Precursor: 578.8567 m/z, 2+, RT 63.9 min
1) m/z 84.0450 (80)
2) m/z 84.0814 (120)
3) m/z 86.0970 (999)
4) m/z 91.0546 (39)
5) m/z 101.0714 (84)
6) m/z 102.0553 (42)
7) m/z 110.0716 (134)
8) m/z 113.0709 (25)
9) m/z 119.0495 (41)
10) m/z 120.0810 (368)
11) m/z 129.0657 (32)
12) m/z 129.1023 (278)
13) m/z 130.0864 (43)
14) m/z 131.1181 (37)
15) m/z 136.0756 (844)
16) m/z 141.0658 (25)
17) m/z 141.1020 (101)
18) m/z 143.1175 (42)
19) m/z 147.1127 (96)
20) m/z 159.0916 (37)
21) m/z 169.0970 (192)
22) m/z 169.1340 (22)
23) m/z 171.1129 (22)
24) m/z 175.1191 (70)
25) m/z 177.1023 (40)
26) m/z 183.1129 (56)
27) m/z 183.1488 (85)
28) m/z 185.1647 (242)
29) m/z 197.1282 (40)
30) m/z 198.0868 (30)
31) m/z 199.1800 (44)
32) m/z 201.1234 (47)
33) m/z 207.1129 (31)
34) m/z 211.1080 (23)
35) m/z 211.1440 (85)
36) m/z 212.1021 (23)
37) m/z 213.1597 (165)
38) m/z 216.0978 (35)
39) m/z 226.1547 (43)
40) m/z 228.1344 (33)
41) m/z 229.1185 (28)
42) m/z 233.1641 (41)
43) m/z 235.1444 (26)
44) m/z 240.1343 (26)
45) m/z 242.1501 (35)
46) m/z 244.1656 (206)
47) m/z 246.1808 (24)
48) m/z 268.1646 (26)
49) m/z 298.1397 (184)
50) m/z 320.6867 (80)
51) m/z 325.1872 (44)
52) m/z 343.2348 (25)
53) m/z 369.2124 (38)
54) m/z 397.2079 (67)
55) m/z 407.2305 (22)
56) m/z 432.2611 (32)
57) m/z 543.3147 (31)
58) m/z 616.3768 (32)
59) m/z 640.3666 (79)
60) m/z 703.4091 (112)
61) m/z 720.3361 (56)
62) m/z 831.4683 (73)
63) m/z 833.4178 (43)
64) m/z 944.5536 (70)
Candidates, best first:
  VLLQSALSLGR | high, 99%
Modifications: none; Molecular formula: C51H93N15O15; Calculated monoisotopic mass: 1155.6976 Da; Matched intensity: 32%; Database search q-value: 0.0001; Source protein: RUN and FYVE domain-containing protein 1 (RUFY1, Q96T51); Organism: Homo sapiens; Order taken from the database: V1-L2, A6-L7, S8-G10
Fragment annotation: 175.1191: y1, 432.2611: y4, 616.3768: y6, 703.4091: y7, 831.4683: y8, 944.5536: y9, 213.1597: b2, 407.2305: y8-H2O^2, 185.1647: a2, 84.0450: Q-NH3 immonium, 86.0970: L/I immonium, 101.0714: Q immonium

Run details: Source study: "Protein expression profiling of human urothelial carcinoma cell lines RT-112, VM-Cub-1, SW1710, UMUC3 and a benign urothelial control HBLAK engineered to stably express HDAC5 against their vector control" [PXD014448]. The sample was prepared from Homo sapiens. Experimental condition: strain: RT-112; material: cultured cells; genotype: empty vector control; health: urothelial carcinoma; medium: DMEM GlutaMAX with 10% fetal calf serum. Proteolysis: trypsin. The instrument in this experiment was Q Exactive; ions were fragmented by HCD.